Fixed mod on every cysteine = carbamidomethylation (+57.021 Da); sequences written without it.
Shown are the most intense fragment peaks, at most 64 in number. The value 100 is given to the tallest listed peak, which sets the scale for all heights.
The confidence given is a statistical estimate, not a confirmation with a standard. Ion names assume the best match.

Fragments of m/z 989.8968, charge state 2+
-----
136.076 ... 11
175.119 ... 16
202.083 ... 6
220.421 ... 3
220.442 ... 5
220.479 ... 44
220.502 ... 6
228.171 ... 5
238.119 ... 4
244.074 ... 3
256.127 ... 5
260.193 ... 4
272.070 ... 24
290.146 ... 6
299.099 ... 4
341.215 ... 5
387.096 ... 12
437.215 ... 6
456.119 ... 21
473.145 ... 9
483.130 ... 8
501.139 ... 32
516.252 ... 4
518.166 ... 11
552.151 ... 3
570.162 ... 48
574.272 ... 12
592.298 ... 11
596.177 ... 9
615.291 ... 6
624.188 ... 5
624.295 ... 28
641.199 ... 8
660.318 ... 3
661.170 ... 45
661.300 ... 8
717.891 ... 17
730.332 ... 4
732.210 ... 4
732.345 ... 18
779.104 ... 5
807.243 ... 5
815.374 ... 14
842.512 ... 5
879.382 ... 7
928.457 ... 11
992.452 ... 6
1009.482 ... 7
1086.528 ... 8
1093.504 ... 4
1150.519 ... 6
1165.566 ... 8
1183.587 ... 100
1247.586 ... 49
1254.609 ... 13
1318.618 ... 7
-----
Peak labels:
* 175.119 = y1 +R
* 290.146 = y2 +D
* 437.215 = y3 +F
* 574.272 = y4 +H
* 661.300 = y5 +S
* 732.345 = y6 +A
* 879.382 = y7 +M[Oxidation]
* 992.452 = y8 +L
* 1093.504 = y9 +T
* 1150.519 = y10 +G
* 1247.586 = y11 +P
* 624.295 = y11^2
* 1318.618 = y12 +A
* 272.070 = b2 +[Gln->pyro-Glu]-QC
* 387.096 = b3 +D
* 501.139 = b4 +N
* 661.170 = b5 +C
* 732.210 = b6 +A
* 815.374 = y7-CH4SO
* 928.457 = y8-CH4SO
* 1086.528 = y10-CH4SO
* 1183.587 = y11-CH4SO
* 592.298 = y11-CH4SO^2
* 615.291 = y11-H2O^2
* 483.130 = b4-H2O
* 244.074 = a2
* 473.145 = a4
* 238.119 = internal-PGT-H2O
* 256.127 = internal-PGT
Sequence: [Gln->pyro-Glu]-QCDNCAPGTLM[Oxidation]ASHFDR
Conf.: almost certain
Modified residues: cyclisation to pyroglutamate on the N-terminus and oxidation on M11; Molecular formula: C79H119N25O29S3; Calculated monoisotopic mass: 1977.7768 Da; Mass error: +1.2 ppm; Bond coverage: 15 of 16; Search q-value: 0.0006; From protein: Ribosomal protein S27a, putative (PF3D7_1402500, Q8IM64); Taxon: Plasmodium falciparum; Measured neutral mass: 1977.779 Da; Order not fixed by the main ion series: Q1-C2

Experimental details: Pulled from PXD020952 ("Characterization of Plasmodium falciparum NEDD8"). The material is from Plasmodium falciparum D10. Sample conditions: strain: D10; material: asexual erythrocytic stage parasites (saponin-isolated); genotype: expressing HA-tagged PfNEDD8; treatment: anti-HA immunoprecipitation; medium: RPMI1640-albumax in human erythrocytes; time: asynchronous culture; extract: anti-HA immunoprecipitate, in-gel trypsin digest. Digest: trypsin. Acquisition details: instrument Q Exactive HF, fragmentation HCD.